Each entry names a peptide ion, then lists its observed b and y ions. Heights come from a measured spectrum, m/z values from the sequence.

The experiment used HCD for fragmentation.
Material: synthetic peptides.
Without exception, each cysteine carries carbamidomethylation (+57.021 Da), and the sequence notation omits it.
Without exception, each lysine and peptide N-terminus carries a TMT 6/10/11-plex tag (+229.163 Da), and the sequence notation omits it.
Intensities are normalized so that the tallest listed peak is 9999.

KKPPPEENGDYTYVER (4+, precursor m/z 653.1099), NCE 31
175.119 (900) "y1"
294.218 (300) "b1++"
304.162 (300) "y2"
315.567 (900) "b2+++"
347.918 (700) "b3+++"
403.230 (1200) "y3"
415.706 (800) "y6++"
455.634 (2400) "b6+++"
472.847 (2600) "b2++"
498.648 (4099) "b7+++"
521.373 (300) "b3++"
536.662 (4199) "b8+++"
555.669 (2099) "b9+++"
566.293 (3200) "y4"
587.428 (300) "b1"
594.012 (9999) "b10+++"
648.366 (3200) "b11+++"
667.341 (3999) "y5"
682.049 (1500) "b12+++"
682.947 (1300) "b6++"
747.468 (2600) "b7++"
784.847 (300) "y13++"
804.490 (1400) "b8++"
830.404 (3000) "y6"
833.001 (900) "b9++"
833.373 (800) "y14++"
890.514 (4699) "b10++"
945.431 (1100) "y7"
972.046 (700) "b11++"
1002.453 (1700) "y8"
1022.570 (300) "b12++"
1116.496 (900) "y9"
1245.538 (300) "y10"

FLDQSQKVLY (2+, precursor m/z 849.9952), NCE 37
295.165 (100) "y2"
377.239 (7201) "b1"
490.323 (2800) "b2"
605.350 (9999) "b3"
653.382 (9701) "b7++"
702.916 (6201) "b8++"
733.408 (1700) "b4"
751.492 (1400) "y4"
759.458 (3200) "b9++"
820.440 (1200) "b5"
879.550 (600) "y5"
948.499 (1500) "b6"
966.582 (1300) "y6"
1094.641 (1999) "y7"
1209.668 (1200) "y8"
1305.757 (100) "b7"
1322.752 (1200) "y9"

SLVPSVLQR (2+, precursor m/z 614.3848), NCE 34
175.119 (4599) "y1"
303.178 (500) "y2"
317.202 (2900) "b1"
416.262 (400) "y3"
430.286 (4899) "b2"
529.355 (9999) "b3"
602.362 (500) "y5"
699.415 (8300) "y6"
713.440 (2199) "b5"
798.483 (2099) "y7"
812.508 (3601) "b6"
911.567 (2300) "y8"
925.592 (2300) "b7"
1053.651 (1500) "b8"

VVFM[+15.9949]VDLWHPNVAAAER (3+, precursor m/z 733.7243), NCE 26
175.119 (666) "y1"
414.222 (666) "y8++"
482.752 (1999) "y9++"
632.333 (1999) "y11++"
686.868 (3999) "b9++"
827.437 (9999) "y8"
936.506 (1999) "b6"
964.496 (1333) "y9"
1049.590 (1999) "b7"
1235.670 (1333) "b8"